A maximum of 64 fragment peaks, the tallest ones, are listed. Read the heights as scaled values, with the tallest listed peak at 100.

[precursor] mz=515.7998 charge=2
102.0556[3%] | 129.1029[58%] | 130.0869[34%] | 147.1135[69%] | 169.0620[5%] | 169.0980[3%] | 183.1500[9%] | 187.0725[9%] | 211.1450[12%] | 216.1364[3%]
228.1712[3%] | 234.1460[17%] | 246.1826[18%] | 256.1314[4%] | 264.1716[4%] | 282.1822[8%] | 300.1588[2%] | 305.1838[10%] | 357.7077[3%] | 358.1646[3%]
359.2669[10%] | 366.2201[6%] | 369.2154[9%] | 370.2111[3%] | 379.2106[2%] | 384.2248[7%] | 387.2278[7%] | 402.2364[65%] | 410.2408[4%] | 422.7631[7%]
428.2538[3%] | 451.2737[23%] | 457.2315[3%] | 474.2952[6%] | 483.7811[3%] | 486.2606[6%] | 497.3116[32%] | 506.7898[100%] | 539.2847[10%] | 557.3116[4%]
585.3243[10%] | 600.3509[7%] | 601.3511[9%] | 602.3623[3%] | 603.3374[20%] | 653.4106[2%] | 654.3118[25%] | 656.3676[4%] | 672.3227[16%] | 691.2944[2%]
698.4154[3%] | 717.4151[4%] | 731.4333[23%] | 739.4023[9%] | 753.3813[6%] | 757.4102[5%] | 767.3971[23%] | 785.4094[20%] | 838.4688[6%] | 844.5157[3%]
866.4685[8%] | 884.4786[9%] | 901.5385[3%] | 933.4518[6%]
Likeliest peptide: EGLKEDIVK [90%]
Modifications: none; Elemental formula: C45H79N11O16; Precursor error: +14.0 ppm; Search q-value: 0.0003; From protein: Hydroxylamine reductase (hcp, A0A8S0W699); Location: 94-102; Species: Acididesulfobacillus acetoxydans; Order not fixed by the main ion series: none
Fragment ions:
102.0556[3%] <a1> | 129.1029[58%] <y1-H2O> | 130.0869[34%] <y1-NH3> | 147.1135[69%] <y1> | 169.0620[5%] <b2-H2O> | 169.0980[3%] <unknown> | 183.1500[9%] <unknown> | 187.0725[9%] <b2> | 211.1450[12%] <unknown> | 216.1364[3%] <unknown>
228.1712[3%] <y2-H2O> | 234.1460[17%] <unknown> | 246.1826[18%] <y2> | 256.1314[4%] <unknown> | 264.1716[4%] <unknown> | 282.1822[8%] <unknown> | 300.1588[2%] <b3> | 305.1838[10%] <unknown> | 357.7077[3%] <y6-NH3^2+> | 358.1646[3%] <internal EDI>
359.2669[10%] <y3> | 366.2201[6%] <y6^2+> | 369.2154[9%] <unknown> | 370.2111[3%] <unknown> | 379.2106[2%] <unknown> | 384.2248[7%] <unknown> | 387.2278[7%] <unknown> | 402.2364[65%] <unknown> | 410.2408[4%] <b4-H2O> | 422.7631[7%] <y7^2+>
428.2538[3%] <b4> | 451.2737[23%] <y8^2+> | 457.2315[3%] <internal EDIV> | 474.2952[6%] <y4> | 483.7811[3%] <unknown> | 486.2606[6%] <internal LKED> | 497.3116[32%] <unknown> | 506.7898[100%] <p-H2O^2+> | 539.2847[10%] <b5-H2O> | 557.3116[4%] <unknown>
585.3243[10%] <y5-H2O> | 600.3509[7%] <unknown> | 601.3511[9%] <unknown> | 602.3623[3%] <unknown> | 603.3374[20%] <y5> | 653.4106[2%] <unknown> | 654.3118[25%] <b6-H2O> | 656.3676[4%] <unknown> | 672.3227[16%] <b6> | 691.2944[2%] <unknown>
698.4154[3%] <unknown> | 717.4151[4%] <unknown> | 731.4333[23%] <y6> | 739.4023[9%] <unknown> | 753.3813[6%] <unknown> | 757.4102[5%] <a7> | 767.3971[23%] <b7-H2O> | 785.4094[20%] <b7> | 838.4688[6%] <unknown> | 844.5157[3%] <y7>
866.4685[8%] <b8-H2O> | 884.4786[9%] <b8> | 901.5385[3%] <y8> | 933.4518[6%] <unknown>

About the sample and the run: Biological source: Acididesulfobacillus acetoxydans. Conditions of this sample: strain: DSM 29876; material: cells; medium: anoxic basal medium with glycerol and yeast extract; time: mid-exponential phase; treatment: nitrate as electron acceptor (20 mM nitrate). Digestion enzyme: trypsin. Mass spectrometer Orbitrap Exploris 480, fragmentation HCD.